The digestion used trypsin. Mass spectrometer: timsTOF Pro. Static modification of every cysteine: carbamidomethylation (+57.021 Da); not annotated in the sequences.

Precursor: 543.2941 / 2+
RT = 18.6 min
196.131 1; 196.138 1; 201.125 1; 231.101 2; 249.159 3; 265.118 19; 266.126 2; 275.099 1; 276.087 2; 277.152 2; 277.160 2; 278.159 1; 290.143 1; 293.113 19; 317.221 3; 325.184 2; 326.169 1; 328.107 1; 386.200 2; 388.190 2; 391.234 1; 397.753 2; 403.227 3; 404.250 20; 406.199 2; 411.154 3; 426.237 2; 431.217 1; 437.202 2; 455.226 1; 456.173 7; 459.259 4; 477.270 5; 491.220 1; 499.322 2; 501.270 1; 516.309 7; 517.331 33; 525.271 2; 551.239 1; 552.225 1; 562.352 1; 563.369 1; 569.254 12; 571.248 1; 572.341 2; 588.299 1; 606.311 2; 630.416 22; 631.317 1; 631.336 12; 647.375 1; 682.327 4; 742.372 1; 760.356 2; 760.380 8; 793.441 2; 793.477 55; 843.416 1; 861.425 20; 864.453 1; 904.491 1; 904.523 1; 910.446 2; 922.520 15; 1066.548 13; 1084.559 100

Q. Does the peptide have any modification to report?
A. No modifications to list.

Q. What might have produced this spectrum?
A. YEYIISLGK (prob. 0.99)

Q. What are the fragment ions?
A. 249.159 = internal YI-CO, 265.118 = a2, 275.099 = b2-H2O, 277.152 = internal YI, 293.113 = b2, 404.250 = y4, 456.173 = b3, 477.270 = internal YIIS, 499.322 = y5-H2O, 517.331 = y5, 569.254 = b4, 630.416 = y6, 793.477 = y7, 864.453 = b7-H2O, 922.520 = y8

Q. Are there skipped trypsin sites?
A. None.

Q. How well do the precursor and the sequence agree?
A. Calculation gives m/z 543.2975, hence an error of -6.3 ppm.